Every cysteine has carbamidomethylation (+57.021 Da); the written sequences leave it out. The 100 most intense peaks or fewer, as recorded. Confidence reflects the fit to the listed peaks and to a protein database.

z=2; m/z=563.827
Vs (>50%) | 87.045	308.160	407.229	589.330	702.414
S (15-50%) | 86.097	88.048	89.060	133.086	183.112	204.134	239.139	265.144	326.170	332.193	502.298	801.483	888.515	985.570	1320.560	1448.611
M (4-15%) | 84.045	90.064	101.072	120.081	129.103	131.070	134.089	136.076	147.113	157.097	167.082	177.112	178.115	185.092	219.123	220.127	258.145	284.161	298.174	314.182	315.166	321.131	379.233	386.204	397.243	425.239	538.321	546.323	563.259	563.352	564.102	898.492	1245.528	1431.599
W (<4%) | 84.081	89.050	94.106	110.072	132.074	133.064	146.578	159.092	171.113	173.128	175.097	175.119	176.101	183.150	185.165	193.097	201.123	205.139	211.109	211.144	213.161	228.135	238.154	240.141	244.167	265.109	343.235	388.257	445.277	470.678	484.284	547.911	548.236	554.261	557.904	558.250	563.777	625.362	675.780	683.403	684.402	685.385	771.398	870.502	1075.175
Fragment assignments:
84.045,Imm-Q-NH3
84.081,Imm-K-NH3
86.097,Imm-L/I
101.072,Imm-Q
129.103,y1-H2O
147.113,y1
157.097,internal PS-CO
167.082,internal PS-H2O
171.113,internal GL
173.128,internal LS-CO
183.112,internal LS-H2O
185.092,internal PS
185.165,internal VL-CO
201.123,internal LS
204.134,y2
205.139,y2 M+1
211.144,a2
213.161,internal VL
239.139,b2
240.141,b2 M+1
258.145,internal LSG
284.161,internal PSV
298.174,a3
308.160,b3-H2O
314.182,y3-H2O
315.166,y3-NH3
326.170,b3
332.193,y3
386.204,internal SGLQ
397.243,a4
407.229,b4-H2O
425.239,b4
445.277,y4
484.284,y10-H2O++
502.298,y5
538.321,b5
589.330,y6
625.362,b6
684.402,y7-H2O
685.385,y7-NH3
702.414,y7
801.483,y8
870.502,y9-H2O
888.515,y9
985.570,y10
Best candidate: [Formyl]-LPSVLSGLQGK - strong, 90%
Elemental formula: C50H87N13O16 | Calculated mass: 1125.6394 Da | Bonds covered: 10 of 10 | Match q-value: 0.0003

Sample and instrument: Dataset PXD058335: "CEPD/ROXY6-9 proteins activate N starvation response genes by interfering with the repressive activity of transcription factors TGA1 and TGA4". The sample material stems from Arabidopsis thaliana. Conditions of this sample: strain: Col-0; material: root; treatment: biotin 150 µM, 1 h; extract: streptavidin pull-down of biotinylated proteins. Protein digestion was performed with trypsin. MS instrument: Q Exactive HF. Fragment peaks have been charge-reduced to 1+ wherever their charge could be determined.